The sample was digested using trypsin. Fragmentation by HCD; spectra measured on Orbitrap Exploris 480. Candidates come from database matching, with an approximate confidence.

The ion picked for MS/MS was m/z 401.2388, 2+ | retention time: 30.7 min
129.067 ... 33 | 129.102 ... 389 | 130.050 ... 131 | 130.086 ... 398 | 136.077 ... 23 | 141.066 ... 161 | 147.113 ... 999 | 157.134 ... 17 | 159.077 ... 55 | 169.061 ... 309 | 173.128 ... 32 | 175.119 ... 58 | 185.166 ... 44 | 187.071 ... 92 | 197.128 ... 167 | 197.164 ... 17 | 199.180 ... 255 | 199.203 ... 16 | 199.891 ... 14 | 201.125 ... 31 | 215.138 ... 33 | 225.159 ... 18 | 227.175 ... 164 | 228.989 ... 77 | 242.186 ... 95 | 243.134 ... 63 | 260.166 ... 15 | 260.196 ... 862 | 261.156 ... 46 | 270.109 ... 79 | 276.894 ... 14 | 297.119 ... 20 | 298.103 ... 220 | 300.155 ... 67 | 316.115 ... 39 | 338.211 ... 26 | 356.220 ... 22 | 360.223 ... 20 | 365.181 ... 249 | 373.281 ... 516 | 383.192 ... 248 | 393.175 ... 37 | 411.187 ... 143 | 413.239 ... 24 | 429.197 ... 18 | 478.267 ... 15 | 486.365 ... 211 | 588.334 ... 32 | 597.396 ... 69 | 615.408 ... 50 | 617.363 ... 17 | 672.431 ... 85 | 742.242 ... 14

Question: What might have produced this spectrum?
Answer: EGEIILK - 99%

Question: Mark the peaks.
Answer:
m/z 129.10: y1-H2O
m/z 130.09: y1-NH3
m/z 147.11: y1
m/z 159.08: a2
m/z 169.06: b2-H2O
m/z 187.07: b2
m/z 199.18: int II-CO
m/z 215.14: int EI-CO
m/z 227.18: int II
m/z 242.19: y2-H2O
m/z 243.13: int EI
m/z 260.20: y2
m/z 298.10: b3-H2O
m/z 300.16: int GEI
m/z 316.12: b3
m/z 356.22: int EII
m/z 373.28: y3
m/z 411.19: b4-H2O
m/z 413.24: int GEII
m/z 429.20: b4
m/z 486.37: y4
m/z 597.40: y5-H2O
m/z 615.41: y5
m/z 672.43: y6

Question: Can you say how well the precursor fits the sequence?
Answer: The error is -1.6 ppm, given a calculated m/z of 401.2395.